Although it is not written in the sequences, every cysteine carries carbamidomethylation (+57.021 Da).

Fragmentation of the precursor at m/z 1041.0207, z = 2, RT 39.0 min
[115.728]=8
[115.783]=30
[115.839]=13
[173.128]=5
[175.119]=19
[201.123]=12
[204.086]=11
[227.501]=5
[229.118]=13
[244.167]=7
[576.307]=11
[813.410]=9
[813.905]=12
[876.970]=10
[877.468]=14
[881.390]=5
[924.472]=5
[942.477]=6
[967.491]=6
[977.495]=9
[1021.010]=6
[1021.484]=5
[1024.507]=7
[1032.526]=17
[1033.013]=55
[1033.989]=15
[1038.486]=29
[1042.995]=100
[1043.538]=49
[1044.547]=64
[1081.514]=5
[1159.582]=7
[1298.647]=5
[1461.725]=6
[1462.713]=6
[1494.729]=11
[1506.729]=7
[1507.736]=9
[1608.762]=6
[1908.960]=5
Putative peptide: EVVEFYRDPQLESNLSR, probability 0.90
Mods: none
Formula: C91H141N25O31
Error: +2.1 ppm
Species: Bos taurus
Observed mass: 2080.027 Da
Assigned peaks:
y1 175.119
a2 201.123
b2 229.118
y5 576.307
y16-H2O^2 967.491
b8 1038.486
y9 1043.538

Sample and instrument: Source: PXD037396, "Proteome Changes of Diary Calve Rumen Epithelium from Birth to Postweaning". The sample is from Bos taurus. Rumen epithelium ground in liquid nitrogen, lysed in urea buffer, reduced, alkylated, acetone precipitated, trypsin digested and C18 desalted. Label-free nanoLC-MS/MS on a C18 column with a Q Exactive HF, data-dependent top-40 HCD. The sample: strain: Holstein; material: rumen epithelium. The protease here was trypsin. Which instrument and fragmentation? Q Exactive HF and HCD.